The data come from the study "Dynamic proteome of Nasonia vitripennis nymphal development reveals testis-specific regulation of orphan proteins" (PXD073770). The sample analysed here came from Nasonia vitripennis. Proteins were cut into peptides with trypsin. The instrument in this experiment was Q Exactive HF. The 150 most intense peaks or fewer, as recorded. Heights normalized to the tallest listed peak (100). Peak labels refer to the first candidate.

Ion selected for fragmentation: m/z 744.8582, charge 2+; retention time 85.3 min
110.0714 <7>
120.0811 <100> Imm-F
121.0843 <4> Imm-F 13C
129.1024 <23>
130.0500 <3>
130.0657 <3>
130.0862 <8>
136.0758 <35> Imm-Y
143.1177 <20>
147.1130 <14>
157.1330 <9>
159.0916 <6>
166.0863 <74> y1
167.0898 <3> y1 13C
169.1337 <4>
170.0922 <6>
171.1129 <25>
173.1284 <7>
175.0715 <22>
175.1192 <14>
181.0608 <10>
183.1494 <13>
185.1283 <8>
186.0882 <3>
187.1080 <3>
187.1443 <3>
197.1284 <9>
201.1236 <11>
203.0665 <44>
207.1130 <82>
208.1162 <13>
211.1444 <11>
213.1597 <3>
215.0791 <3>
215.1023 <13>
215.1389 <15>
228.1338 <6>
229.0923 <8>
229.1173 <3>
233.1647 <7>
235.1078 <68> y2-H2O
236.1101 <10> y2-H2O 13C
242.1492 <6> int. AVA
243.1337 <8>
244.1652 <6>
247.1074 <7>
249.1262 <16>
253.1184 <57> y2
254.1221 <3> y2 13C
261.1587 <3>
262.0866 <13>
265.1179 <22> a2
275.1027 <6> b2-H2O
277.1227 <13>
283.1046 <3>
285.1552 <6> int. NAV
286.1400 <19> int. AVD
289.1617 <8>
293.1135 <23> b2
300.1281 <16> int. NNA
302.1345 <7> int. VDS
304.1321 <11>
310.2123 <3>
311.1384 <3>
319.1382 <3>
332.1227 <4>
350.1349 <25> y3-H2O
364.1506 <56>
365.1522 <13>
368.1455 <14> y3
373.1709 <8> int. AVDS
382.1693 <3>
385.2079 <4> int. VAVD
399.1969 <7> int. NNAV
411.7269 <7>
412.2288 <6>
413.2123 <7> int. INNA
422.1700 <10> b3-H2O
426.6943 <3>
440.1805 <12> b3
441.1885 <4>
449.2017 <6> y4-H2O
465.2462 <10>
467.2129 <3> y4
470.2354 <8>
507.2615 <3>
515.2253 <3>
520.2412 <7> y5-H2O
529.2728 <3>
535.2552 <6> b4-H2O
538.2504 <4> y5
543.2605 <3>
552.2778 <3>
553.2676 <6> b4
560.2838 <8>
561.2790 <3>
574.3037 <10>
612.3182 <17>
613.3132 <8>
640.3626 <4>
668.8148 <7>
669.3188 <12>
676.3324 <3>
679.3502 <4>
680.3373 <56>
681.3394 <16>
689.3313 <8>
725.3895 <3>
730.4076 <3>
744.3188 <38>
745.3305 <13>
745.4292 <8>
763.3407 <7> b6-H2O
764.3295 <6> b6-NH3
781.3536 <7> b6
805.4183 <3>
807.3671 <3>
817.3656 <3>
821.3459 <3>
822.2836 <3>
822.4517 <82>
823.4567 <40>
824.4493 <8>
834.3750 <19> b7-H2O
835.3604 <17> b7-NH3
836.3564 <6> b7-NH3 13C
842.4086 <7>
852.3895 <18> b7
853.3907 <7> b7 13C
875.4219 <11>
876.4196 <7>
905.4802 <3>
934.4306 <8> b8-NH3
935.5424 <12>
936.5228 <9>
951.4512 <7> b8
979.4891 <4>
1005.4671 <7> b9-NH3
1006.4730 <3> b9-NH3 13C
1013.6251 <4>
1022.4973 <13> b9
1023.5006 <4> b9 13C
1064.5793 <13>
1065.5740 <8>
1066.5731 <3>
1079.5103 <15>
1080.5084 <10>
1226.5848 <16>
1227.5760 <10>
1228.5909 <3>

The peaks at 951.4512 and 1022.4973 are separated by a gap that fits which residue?
The step is 71.0461; alanine (A) has residue mass 71.0371 and matches it.

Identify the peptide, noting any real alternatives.
EYFINNAVAVDSF
Estimated confidence: almost certain

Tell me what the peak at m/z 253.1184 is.
The peak at m/z 253.1184 is the ion y2, which here means the last 2 residues (SF), charge 1+.